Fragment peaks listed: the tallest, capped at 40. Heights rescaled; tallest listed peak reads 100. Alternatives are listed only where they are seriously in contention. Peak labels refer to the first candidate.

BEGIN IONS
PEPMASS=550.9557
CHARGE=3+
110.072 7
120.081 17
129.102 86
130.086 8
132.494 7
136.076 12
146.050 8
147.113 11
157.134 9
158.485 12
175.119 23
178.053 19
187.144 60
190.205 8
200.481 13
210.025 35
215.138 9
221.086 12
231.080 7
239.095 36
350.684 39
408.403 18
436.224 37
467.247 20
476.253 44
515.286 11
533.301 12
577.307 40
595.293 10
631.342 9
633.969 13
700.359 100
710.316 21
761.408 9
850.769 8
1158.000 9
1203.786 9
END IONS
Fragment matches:
mz,ion
175.119,y1 +R
700.359,y6
350.684,y6++
231.080,b2 +M(+15.99)T(-18.01)
595.293,b6
710.316,b7 +D
476.253,b9++ +KL
467.247,b9-H2O++
Matches:
1) M(+15.99)T(-18.01)PPGLDKLPEAVER, 0.25
2) M(+15.99)TPPGLD(-18.01)KLPEAVER, 0.10
3) anything else, 0.65
The site of the modification is ambiguous.
Neutral mass: 1649.845 Da

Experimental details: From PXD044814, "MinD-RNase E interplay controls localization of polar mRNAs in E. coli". The analysed material came from Escherichia coli. The sample: strain: chi1488 (minicell-producing); material: minicells (cell poles); extract: anti-GFP pull-down of MS2-GFP-bound RNA, on-bead tryptic digest. The proteins had been digested by trypsin. The instrument used was Q Exactive Plus. These are deconvoluted peaks, so an ion of higher charge, the precursor included, can appear at its 1+ m/z.